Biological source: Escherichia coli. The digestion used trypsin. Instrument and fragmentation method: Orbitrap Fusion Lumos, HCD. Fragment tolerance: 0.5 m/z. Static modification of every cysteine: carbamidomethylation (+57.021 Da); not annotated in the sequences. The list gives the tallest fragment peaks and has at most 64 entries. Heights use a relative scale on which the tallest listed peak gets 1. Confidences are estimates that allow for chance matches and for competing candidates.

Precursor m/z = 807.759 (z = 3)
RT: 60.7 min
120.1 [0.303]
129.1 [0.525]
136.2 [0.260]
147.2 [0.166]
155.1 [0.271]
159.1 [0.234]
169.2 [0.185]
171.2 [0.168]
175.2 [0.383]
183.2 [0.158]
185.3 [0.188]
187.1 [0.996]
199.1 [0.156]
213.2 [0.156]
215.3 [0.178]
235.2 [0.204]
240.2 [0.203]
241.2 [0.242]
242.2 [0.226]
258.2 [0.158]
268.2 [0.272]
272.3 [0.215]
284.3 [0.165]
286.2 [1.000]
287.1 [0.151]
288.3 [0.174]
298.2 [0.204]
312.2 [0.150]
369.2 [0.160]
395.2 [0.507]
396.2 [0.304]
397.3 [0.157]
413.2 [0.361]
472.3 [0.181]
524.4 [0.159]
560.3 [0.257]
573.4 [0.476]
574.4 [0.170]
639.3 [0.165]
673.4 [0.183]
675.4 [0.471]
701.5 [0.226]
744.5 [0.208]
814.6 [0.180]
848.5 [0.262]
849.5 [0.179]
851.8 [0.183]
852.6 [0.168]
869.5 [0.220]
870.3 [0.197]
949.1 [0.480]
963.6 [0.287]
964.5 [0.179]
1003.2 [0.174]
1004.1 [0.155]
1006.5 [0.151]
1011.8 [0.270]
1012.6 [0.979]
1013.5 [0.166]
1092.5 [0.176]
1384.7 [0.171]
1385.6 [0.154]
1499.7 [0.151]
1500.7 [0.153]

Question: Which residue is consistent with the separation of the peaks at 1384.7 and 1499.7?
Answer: The gap equals 115.0 and corresponds to aspartate (D), which has a residue mass of 115.0.

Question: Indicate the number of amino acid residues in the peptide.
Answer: The peptide has 21 residues.

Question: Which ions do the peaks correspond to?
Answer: b3 286.2; b2 187.1; y5 573.4; y17^3 675.4; y1 175.2; imm. F 120.1; y8 963.6; y7 848.5; imm. Y 136.2; a2 159.1; y6 701.5; y14-18^2 869.5; y4 472.3; y13^2 814.6; y7 isotope 849.5; y8 isotope 964.5; y9 1092.5; y2 288.3; y17-18^2 1003.2; y11 1384.7; y5 isotope 574.4; a3 258.2; y11 isotope 1385.6; y12 isotope 1500.7; y12 1499.7

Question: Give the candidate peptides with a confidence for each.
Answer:
1. DAVIPGLQKDYEEDFKTALLR | 99%